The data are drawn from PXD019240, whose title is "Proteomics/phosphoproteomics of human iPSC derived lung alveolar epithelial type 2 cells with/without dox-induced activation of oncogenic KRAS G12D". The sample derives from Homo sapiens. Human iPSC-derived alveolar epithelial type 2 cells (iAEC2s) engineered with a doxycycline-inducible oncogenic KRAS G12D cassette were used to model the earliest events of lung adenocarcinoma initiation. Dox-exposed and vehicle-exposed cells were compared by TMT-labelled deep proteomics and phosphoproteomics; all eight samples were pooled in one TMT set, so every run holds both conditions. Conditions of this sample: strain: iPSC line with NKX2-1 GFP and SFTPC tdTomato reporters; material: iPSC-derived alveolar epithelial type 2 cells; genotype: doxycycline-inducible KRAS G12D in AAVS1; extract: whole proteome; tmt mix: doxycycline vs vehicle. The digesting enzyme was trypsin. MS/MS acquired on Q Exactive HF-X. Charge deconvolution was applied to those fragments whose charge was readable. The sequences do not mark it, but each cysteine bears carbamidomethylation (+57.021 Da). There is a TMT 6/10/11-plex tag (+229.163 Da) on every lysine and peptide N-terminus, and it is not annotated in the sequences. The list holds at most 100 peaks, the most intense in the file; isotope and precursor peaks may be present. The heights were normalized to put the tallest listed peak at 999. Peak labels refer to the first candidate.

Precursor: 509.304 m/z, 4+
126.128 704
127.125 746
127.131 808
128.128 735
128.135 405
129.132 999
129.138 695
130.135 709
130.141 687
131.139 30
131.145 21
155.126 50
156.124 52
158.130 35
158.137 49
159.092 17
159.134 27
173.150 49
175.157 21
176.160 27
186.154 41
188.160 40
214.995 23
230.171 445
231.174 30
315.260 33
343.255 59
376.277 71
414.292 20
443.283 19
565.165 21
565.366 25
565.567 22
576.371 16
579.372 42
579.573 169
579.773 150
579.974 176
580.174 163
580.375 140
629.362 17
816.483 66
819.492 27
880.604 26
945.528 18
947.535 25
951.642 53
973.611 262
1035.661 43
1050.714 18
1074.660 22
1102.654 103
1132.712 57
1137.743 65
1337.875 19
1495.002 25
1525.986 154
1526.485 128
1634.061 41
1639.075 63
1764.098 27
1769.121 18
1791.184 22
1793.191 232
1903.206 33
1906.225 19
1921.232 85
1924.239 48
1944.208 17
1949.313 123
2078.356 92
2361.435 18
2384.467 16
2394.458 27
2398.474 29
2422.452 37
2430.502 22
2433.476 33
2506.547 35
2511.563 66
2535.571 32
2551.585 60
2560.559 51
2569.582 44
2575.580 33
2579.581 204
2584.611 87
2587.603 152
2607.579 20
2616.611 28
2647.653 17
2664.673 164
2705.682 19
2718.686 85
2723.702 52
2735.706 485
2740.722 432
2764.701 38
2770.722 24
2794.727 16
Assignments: 376.28: y1 +K, 1035.66: y5, 1132.71: y6 +P, 443.28: b2 +VN, 629.36: b3 +W, 159.09: immonium W, 230.17: intact tag, 126.13: tag reporter, 127.13: tag reporter, 127.13: tag reporter, 128.13: tag reporter, 128.14: tag reporter, 129.13: tag reporter, 129.14: tag reporter, 130.14: tag reporter, 130.14: tag reporter, 131.14: tag reporter, 131.15: tag reporter, 231.17: intact tag M+1
Candidates:
  VNWATTPSSQKK - probable, 90%
PTMs: only the fixed ones; Elemental formula: C83[13C]12H155N20[15N]3O25; Explained intensity: 56%; Bonds covered: 5 of 11; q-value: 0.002; Neutral mass: 2033.187 Da; Order not fixed by the main ion series: V1-N2, A4-T6, S8-K11